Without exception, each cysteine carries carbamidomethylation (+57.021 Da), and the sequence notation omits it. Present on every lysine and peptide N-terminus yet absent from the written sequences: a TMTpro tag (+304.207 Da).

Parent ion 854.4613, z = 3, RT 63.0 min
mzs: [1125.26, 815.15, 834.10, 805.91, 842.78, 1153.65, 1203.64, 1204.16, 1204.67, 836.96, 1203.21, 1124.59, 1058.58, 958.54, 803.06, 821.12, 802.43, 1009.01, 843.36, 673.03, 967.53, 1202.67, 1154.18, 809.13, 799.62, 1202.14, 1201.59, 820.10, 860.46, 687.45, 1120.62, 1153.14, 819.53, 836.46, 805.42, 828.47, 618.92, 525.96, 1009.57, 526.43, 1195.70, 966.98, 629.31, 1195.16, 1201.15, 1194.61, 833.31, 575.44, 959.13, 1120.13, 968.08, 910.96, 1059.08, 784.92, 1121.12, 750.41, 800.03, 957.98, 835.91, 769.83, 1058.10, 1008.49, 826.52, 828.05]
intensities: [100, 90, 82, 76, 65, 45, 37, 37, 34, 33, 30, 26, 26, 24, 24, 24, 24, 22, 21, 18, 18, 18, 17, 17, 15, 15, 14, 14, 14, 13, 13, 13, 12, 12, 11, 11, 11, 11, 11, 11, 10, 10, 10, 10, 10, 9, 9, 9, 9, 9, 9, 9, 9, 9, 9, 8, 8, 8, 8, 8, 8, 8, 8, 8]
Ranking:
1. LKAEVSHTEDTITVDGHT, confident
Elemental formula: C98[13C]14H183N25[15N]4O38 | Calculated monoisotopic mass: 2560.3630 Da | Intensity explained: 23% | Bond coverage: 11 of 17 | Taxon: Streptomyces formicae | Cleavage: one end was not made by the enzyme
Assigned peaks: 815.15 (b17(3+)); 1124.59 (b15(2+)); 958.54 (y9); 821.12 (y15(2+)); 802.43 (b9(2+)); 843.36 (y8); 687.45 (b7(2+)); 1153.14 (b16(2+)); 618.92 (b6(2+)); 525.96 (b4(2+)); 966.98 (b12(2+)); 629.31 (y6); 575.44 (b5(2+)); 1058.10 (b14-18(2+)); 1008.49 (b13-18(2+))

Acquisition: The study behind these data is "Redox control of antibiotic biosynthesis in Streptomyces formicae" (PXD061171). Taxonomy: Streptomyces formicae. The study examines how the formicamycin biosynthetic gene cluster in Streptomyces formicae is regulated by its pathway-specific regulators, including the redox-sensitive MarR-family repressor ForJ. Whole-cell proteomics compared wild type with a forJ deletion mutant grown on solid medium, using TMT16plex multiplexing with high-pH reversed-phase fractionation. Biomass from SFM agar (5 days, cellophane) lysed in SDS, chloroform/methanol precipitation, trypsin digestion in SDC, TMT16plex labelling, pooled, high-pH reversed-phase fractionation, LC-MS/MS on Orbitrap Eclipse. Sample conditions: material: whole-cell biomass; medium: SFM agar; time: 5 days growth. The peptides result from digestion with trypsin. The instrument was Orbitrap Eclipse, and the fragmentation method was CID. Expect fragment mass errors of up to 0.5 m/z.